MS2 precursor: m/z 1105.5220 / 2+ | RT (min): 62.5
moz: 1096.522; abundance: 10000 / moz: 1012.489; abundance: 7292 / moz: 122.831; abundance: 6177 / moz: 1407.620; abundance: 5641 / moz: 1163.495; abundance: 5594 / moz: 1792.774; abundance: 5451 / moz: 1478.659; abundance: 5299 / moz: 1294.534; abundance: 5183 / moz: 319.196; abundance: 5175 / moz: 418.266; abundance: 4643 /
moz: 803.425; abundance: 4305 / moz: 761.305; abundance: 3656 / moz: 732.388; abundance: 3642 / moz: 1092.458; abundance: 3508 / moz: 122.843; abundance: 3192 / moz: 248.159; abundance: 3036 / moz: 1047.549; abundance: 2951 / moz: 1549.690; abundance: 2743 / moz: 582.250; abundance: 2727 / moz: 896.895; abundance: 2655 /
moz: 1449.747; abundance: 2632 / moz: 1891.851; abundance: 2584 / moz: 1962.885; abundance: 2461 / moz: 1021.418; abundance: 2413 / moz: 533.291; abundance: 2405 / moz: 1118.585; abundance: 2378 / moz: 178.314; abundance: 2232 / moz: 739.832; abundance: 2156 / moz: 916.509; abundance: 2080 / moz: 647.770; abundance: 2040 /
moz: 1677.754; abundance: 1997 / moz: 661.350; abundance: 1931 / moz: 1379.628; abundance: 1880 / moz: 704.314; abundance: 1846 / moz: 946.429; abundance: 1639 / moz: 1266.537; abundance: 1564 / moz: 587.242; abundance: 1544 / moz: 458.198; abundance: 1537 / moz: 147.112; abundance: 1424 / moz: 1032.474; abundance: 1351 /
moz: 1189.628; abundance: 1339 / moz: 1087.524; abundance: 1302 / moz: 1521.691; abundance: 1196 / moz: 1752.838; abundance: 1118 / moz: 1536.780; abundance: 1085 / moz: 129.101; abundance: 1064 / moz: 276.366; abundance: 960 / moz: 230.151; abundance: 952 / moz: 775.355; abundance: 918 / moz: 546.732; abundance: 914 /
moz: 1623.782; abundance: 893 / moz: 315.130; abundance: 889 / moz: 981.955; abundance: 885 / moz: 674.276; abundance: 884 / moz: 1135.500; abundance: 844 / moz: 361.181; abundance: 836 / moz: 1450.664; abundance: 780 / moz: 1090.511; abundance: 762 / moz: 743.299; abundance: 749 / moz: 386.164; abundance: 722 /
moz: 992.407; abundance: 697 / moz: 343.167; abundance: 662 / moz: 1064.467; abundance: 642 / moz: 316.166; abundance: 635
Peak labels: y1 at 147.112, y2 at 248.159, y3 at 319.196, y4 at 418.266, y5 at 533.291, y6 at 661.350, y7 at 732.388, y8 at 803.425, y9 at 916.509, y10 at 1047.549, y11 at 1118.585, y12 at 1189.628, y14 at 1449.747, y15 at 1536.780, y17 at 1752.838, y19(2+) at 1012.489, b4 at 458.198, b5 at 587.242, b6 at 674.276, b7 at 761.305, b9 at 1021.418, b10 at 1092.458, b10(2+) at 546.732, b11 at 1163.495, b11(2+) at 582.250, b12 at 1294.534, b12(2+) at 647.770, b13 at 1407.620, b13(2+) at 704.314, b14 at 1478.659, b14(2+) at 739.832, b15 at 1549.690, b15(2+) at 775.355, b16 at 1677.754, b17 at 1792.774, b17(2+) at 896.895, b18 at 1891.851, b18(2+) at 946.429, b19 at 1962.885, b19(2+) at 981.955, b20(2+) at 1032.474, y1-18 at 129.101, y2-18 at 230.151, b7-18 at 743.299, a10 at 1064.467, a11 at 1135.500, a12 at 1266.537, a13 at 1379.628, a14 at 1450.664, a15 at 1521.691, prec-18(2+) at 1096.522, int(AQD) at 315.130, int(AML) at 316.166, int(AAQD) at 386.164
Top hit: ADRDESSPYAAMLAAQDVATK
Confidence in the match: firm
Formula: C92H148N26O35S
Share of listed intensity explained: 89%
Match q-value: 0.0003

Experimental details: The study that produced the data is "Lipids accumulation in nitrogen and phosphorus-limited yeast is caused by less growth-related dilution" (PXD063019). Species listed for the study: Yarrowia lipolytica and Rhodotorula toruloides. Proteins were cut into peptides with trypsin. For these spectra the fragmentation method was HCD.